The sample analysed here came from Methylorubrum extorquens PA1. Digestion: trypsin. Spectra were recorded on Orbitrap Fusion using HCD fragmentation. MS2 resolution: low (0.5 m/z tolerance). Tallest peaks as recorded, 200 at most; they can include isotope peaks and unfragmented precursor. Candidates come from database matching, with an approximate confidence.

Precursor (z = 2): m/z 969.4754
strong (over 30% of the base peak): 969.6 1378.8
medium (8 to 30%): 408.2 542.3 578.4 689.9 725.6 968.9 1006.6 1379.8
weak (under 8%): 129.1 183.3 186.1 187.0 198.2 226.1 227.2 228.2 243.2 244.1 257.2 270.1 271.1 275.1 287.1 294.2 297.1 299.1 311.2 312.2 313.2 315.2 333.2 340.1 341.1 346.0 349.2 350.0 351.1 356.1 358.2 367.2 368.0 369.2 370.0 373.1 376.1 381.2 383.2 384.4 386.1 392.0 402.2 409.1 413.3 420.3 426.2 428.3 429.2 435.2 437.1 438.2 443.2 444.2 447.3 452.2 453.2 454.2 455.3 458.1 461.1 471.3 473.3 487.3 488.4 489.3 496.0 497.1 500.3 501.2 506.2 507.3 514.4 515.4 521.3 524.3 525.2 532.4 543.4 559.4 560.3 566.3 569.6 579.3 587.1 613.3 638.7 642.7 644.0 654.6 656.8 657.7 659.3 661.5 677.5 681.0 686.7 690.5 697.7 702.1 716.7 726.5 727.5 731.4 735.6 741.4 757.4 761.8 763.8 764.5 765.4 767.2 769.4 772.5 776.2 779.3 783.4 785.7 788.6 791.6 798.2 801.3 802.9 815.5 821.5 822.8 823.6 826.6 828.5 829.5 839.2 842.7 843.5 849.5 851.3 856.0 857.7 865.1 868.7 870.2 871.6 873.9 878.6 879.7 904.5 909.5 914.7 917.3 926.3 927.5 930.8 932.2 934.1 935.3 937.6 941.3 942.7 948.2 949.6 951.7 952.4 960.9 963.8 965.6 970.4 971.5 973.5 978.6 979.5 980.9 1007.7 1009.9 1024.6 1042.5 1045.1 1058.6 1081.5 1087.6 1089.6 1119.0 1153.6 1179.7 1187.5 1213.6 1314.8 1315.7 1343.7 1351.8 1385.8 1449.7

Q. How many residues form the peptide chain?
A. 22 residues long.

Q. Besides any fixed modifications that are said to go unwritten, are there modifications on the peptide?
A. Reportable modification: yes; oxidation on M10.

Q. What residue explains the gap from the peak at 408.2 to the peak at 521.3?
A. Gap 113.1: leucine or isoleucine (L/I), residue mass 113.1.

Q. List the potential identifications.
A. SSSGGLAPQM[Oxidation]GAGGSVGLGGKF
Probability: 0.99
Could also be: none in contention

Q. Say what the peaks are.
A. 294.2 = y_2, 408.2 = y_4, 521.3 = y_5, 578.4 = y_6, 677.5 = y_7, 764.5 = y_8, 821.5 = y_9, 878.6 = y_10, 949.6 = y_11, 1006.6 = y_12, 1153.6 = y_13, 1378.8 = y_15, 689.9 = y_15++, 1449.7 = y_16, 725.6 = y_16++, 376.1 = b_5, 489.3 = b_6, 560.3 = b_7, 333.2 = y_3-H2O, 358.2 = b_5-H2O, 471.3 = b_6-H2O, 542.3 = b_7-H2O, 1042.5 = b_12-H2O, 1343.7 = b_16-NH3, 532.4 = a_7, 757.4 = a_9, 904.5 = a_10, 1089.6 = a_13, 409.1 = y_4 iso1, 543.4 = b_7-H2O iso1, 579.3 = y_6 iso1, 765.4 = y_8 iso1, 879.7 = y_10 iso1, 1007.7 = y_12 iso1, 1379.8 = y_15 iso1

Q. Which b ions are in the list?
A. b5, b6 and b7.

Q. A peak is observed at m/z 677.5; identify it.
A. What appears at m/z 677.5 is y_7, namely the last 7 residues (VGLGGKF), charge 1+.